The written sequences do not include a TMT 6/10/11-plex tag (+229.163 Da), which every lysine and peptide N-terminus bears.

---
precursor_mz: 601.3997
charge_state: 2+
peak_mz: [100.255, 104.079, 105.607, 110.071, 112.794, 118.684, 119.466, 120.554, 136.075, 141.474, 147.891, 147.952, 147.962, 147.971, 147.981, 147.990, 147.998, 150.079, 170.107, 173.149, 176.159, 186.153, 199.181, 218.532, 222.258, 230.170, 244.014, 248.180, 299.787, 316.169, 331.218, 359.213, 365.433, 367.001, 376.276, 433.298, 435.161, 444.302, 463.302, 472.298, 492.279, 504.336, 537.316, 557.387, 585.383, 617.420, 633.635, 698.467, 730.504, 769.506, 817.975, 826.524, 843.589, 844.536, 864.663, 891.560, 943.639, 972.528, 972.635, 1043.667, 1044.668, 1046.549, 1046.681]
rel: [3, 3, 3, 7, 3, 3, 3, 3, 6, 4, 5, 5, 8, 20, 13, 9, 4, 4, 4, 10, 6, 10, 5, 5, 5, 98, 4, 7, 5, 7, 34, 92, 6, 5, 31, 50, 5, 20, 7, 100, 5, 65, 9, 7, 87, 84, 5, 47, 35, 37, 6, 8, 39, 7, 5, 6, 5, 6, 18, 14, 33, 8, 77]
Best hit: EILIAGK
Probability correct: 50%
Close rivals: ELILAGK (50%)
Precursor neutral mass: 1200.785 Da
Fragment matches under the best match: 376.276 (y1) | 433.298 (y2) | 504.336 (y3) | 617.420 (y4) | 730.504 (y5) | 843.589 (y6) | 359.213 (b1) | 472.298 (b2) | 585.383 (b3) | 698.467 (b4) | 769.506 (b5) | 826.524 (b6) | 331.218 (a1) | 444.302 (a2) | 557.387 (a3) | 230.170 (tag ion)

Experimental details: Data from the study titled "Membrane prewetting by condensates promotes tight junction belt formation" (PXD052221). Organism: Canis lupus familiaris. Conditions of this sample: strain: MDCK-II. The digest was prepared with trypsin. Mass spectrometer used: Orbitrap Fusion Lumos.